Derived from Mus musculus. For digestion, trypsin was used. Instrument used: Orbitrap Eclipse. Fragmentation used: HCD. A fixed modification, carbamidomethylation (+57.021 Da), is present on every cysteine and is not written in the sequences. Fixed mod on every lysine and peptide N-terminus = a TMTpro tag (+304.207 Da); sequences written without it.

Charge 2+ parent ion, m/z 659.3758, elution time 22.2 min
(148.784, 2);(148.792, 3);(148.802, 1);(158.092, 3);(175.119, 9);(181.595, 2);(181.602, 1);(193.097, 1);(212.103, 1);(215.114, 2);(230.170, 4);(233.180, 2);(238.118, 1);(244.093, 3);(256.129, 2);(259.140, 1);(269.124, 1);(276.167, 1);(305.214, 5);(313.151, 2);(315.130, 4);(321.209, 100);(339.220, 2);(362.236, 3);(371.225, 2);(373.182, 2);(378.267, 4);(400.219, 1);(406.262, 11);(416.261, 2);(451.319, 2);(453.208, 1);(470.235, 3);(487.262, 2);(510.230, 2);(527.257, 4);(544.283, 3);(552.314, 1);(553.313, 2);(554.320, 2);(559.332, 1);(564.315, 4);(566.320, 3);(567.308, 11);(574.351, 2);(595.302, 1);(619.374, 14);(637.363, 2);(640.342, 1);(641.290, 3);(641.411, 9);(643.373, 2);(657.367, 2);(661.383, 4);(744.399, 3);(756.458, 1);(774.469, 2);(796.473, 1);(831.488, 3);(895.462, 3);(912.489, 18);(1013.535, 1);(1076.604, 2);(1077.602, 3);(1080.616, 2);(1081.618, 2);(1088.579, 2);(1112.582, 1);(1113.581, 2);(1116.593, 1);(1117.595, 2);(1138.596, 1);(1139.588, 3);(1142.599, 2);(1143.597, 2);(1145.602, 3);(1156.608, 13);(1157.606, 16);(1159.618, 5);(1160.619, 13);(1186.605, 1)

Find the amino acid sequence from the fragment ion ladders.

Precursor neutral mass is 1316.737 Da (m/z 659.3758, charge state 2+).

Starting from water plus a proton (19.018), the y series reads from the C-terminus:
y1 175.119: +156.101 = R
y2 276.167: +101.048 = T
y4 487.262: +211.095 = tentatively N + P, order unknown
y5 544.283: +57.021 = G
y6 657.367: +113.084 = L/I
y7 744.399: +87.032 = S
y9 912.489: +168.090 = tentatively A + P, order unknown
The whole peptide (MH+) lies 405.26 above the last y ion, matching T with the terminal +304.21

b series, reading in from the N-terminus, initial value a proton (1.007):
b1 406.262: +405.255 = T with the terminal +304.21
b3 574.351: +168.089 = tentatively A + P, order unknown
b4 661.383: +87.032 = S
b5 774.469: +113.086 = L/I
b6 831.488: +57.019 = G

That gives T[gap 168.089]SLG[gap 211.095]TR; these steps do not settle the rest. Read L as L or I.

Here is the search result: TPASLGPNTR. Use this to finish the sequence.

- PA: calculated 168.090, observed 168.089
- PN: calculated 211.096, observed 211.095
Peptide mass: 1316.737 Da (calculated).

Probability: 99%
What each peak is: 158.09 (y(1)-NH3+) | 175.12 (y(1)+) | 238.12 (internal PAS-H2O) | 256.13 (internal PAS) | 259.14 (y(2)-NH3+) | 269.12 (internal GPN) | 276.17 (y(2)+) | 305.21 (cleaved tag) | 313.15 (internal PNT) | 373.18 (y(3)-NH3+) | 378.27 (a(1)+) | 406.26 (b(1)+) | 470.24 (y(4)-NH3+) | 487.26 (y(4)+) | 527.26 (y(5)-NH3+) | 544.28 (y(5)+) | 574.35 (b(3)+) | 640.34 (y(6)-NH3+) | 643.37 (b(4)-H2O+) | 657.37 (y(6)+) | 661.38 (b(4)+) | 744.40 (y(7)+) | 756.46 (b(5)-H2O+) | 774.47 (b(5)+) | 831.49 (b(6)+) | 895.46 (y(9)-NH3+) | 912.49 (y(9)+)